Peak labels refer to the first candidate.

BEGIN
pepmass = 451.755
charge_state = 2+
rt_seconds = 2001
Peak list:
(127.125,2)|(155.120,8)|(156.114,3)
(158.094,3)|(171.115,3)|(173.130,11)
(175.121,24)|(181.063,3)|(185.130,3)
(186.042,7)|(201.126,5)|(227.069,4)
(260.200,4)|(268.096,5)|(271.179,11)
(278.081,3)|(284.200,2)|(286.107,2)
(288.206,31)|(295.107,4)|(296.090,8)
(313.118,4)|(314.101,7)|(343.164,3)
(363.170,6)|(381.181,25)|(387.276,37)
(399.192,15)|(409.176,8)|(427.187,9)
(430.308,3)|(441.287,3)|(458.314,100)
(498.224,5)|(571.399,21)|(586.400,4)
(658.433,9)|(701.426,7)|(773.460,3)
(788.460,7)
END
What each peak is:
158.094 y_1-NH3
171.115 int(AV)
173.130 int(SI-CO)
175.121 y_1
185.130 int(IA)
201.126 int(SI)
227.069 b_2-H2O
271.179 y_2-NH3
284.200 int(IAV)
288.206 y_2
314.101 b_3-H2O
387.276 y_3
427.187 b_4-H2O
441.287 y_4-NH3
458.314 y_4
498.224 b_5-H2O
571.399 y_5
658.433 y_6
773.460 y_7
ID: EN(+0.98)SIAVLR - 99%
Modifications: deamidation on N2
Chemical formula: C38H67N11O14
Calculated monoisotopic mass: 901.4869 Da
Bonds covered: 7 of 7
Taxon: Homo sapiens

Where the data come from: The sample was prepared from Homo sapiens. Cleaved with trypsin. Fragmentation = HCD.